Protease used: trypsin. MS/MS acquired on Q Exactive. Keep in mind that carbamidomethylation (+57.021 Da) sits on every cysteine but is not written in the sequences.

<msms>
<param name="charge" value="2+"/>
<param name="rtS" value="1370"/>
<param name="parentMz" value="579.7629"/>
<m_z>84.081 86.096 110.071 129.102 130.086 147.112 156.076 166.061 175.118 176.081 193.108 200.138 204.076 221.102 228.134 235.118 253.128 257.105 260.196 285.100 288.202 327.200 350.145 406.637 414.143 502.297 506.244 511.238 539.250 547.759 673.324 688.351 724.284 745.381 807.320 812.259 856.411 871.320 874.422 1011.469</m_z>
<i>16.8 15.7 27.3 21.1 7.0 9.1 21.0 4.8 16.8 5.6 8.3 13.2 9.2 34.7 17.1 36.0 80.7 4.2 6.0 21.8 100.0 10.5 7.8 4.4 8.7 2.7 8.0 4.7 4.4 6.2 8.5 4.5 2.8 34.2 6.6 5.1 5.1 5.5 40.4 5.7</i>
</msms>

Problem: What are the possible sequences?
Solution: M[+15.9949]HEGGEVDIR (prob. 99%)

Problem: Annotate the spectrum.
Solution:
ion	m/z
y1	175.118
y2	288.202
y4	502.297
y7	745.381
y8	874.422
y9^2	506.244
b2	285.100
b3	414.143
b8	871.320
y8-H2O	856.411
b2-CH4SO	221.102
b3-CH4SO	350.145
b8-CH4SO	807.320
a2	257.105
parent-CH4SO^2	547.759
Imm-L/I	86.096
Imm-H	110.071

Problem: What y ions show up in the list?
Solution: y1, y2, y4, y7, y8 and y9.

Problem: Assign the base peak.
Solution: That's y2 at m/z 288.202, in other words the last 2 residues (IR), charge 1+.